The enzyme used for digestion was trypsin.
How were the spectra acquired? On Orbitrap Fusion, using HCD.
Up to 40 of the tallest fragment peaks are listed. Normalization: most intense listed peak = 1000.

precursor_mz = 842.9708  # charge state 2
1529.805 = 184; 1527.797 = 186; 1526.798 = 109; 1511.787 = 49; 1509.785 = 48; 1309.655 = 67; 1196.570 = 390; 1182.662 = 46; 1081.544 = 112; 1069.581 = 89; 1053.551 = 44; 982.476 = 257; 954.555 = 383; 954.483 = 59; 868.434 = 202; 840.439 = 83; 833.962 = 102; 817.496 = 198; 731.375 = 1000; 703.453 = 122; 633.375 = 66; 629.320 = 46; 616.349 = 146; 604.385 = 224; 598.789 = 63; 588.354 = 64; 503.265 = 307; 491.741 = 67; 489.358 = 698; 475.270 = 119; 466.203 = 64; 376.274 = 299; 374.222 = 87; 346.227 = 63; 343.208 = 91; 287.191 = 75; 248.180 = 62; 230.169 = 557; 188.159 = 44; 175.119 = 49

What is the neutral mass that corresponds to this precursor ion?
In daltons, 1683.927, from (m/z − 1.00728) × 2.

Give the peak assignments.
376.274: y1
489.358: y2
604.385: y3
703.453: y4
817.496: y5
954.555: y6
1069.581: y7
1182.662: y8
287.191: b1
374.222: b2
503.265: b3
616.349: b4
731.375: b5
868.434: b6
982.476: b7
491.741: b7++
1081.544: b8
1196.570: b9
598.789: b9++
1309.655: b10
346.227: a2
475.270: a3
588.354: a4
840.439: a6
954.483: a7
1053.551: a8
833.962: p-H2O++
466.203: internal DHNV
230.169: whole tag

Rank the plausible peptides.
[TMT6plex]-GSELDHNVDLK[TMT6plex]
Estimated confidence: 0.90
Competing matches: n/a

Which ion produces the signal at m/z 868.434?
The ion observed at m/z 868.434 is b6. It represents the first 6 residues (GSELDH), charge 1+.

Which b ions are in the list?
b1, b2, b3, b4, b5, b6, b7, b8, b9 and b10.

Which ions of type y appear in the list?
y1, y2, y3, y4, y5, y6, y7 and y8.